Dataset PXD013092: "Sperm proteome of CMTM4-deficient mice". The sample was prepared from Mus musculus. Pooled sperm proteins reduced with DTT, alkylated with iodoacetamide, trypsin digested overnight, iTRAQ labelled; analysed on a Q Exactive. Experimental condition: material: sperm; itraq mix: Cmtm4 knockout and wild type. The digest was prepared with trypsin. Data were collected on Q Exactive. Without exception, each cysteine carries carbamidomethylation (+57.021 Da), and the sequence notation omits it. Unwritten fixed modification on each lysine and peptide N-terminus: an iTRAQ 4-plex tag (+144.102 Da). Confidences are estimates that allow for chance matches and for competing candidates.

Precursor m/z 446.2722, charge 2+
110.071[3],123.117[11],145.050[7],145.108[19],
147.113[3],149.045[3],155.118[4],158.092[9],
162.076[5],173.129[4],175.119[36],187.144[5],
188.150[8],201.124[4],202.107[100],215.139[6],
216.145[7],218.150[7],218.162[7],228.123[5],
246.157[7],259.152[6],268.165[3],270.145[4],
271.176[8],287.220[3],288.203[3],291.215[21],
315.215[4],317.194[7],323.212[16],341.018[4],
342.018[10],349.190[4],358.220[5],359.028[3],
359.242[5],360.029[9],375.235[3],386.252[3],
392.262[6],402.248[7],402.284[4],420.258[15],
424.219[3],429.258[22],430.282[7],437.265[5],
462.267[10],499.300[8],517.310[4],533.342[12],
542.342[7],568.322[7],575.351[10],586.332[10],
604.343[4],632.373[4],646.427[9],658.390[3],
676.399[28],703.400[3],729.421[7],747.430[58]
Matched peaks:
ion	m/z
y1 +R	175.119
y2 +I	288.203
y3 +S	375.235
y4 +S	462.267
y5 +L	575.351
y6 +T	676.399
b1 +A	216.145
b2 +T	317.194
b3 +L	430.282
b4 +S	517.310
b5 +S	604.343
y1-NH3	158.092
y2-NH3	271.176
y6-H2O	658.390
b4-H2O	499.300
b5-H2O	586.332
a1	188.150
a3	402.284
parent-H2O 2+	437.265
tag ion	145.108
Interpretation: ATLSSIR
Assignment confidence: near certain
Modifications: only the fixed ones | Elemental formula: C35[13C]3H70N11[15N]O12 | Share of listed intensity explained: 31% | Bond coverage: 6 of 6 | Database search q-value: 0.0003 | Protein's organism: Mus musculus | Observed mass: 890.530 Da | Order taken from the database: none